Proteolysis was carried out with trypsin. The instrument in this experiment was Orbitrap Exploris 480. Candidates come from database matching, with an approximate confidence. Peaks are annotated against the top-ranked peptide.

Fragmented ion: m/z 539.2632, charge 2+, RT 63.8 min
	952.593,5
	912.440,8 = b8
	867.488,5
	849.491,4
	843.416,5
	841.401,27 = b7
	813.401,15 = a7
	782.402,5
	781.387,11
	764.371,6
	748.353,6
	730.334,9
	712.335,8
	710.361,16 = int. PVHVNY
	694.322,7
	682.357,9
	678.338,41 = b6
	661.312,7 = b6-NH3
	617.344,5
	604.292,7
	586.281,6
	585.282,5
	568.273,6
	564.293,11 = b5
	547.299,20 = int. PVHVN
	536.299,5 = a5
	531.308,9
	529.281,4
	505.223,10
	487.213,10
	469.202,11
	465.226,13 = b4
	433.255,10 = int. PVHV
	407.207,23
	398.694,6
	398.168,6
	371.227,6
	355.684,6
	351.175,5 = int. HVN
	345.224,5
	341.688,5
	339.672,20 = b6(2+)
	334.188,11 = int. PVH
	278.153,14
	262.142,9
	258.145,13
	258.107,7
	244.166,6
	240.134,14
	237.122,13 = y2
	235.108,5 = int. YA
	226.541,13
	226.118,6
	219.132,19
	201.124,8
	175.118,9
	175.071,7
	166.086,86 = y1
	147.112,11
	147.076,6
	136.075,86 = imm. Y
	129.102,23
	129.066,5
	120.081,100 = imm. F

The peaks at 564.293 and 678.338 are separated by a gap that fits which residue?
The gap amounts to 114.045; the matching residue is asparagine (N) at residue mass 114.043.

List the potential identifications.
* MPVHVNYAF (confidence 0.98)

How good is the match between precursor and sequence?
Calculated m/z 539.2629 implies an error of +0.5 ppm.

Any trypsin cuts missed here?
No missed sites.

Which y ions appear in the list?
y1 and y2.

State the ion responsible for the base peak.
m/z 120.081 is assigned as imm. F, that is, the immonium ion of phenylalanine.